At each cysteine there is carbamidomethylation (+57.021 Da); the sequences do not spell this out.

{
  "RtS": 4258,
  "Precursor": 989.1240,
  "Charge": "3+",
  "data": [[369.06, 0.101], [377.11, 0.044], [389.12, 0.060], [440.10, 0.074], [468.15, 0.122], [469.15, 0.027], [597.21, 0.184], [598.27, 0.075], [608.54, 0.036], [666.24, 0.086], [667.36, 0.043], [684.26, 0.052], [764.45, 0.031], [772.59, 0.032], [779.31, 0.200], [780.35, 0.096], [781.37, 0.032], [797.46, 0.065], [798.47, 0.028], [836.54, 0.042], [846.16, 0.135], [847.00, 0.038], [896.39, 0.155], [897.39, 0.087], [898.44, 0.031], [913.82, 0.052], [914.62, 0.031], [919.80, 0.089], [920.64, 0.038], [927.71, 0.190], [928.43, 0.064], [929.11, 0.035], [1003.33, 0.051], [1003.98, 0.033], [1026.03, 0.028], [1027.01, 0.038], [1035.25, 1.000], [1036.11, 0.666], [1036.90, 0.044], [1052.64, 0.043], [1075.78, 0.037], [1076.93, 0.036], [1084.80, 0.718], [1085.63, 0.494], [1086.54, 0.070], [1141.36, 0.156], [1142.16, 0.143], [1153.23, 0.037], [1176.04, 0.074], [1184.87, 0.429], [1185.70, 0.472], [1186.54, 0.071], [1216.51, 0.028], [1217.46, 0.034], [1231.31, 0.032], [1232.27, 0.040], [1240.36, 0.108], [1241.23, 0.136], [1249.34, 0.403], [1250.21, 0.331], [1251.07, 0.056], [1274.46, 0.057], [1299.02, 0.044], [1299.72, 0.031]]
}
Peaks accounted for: -
Proposed sequence: no confident match
Neutral mass: 2964.350 Da

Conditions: The sample material stems from Homo sapiens. For digestion, trypsin was used. Instrument = LTQ Orbitrap Velos; fragmentation = CID. Fragments were measured at unit resolution, so match them within 0.5 m/z.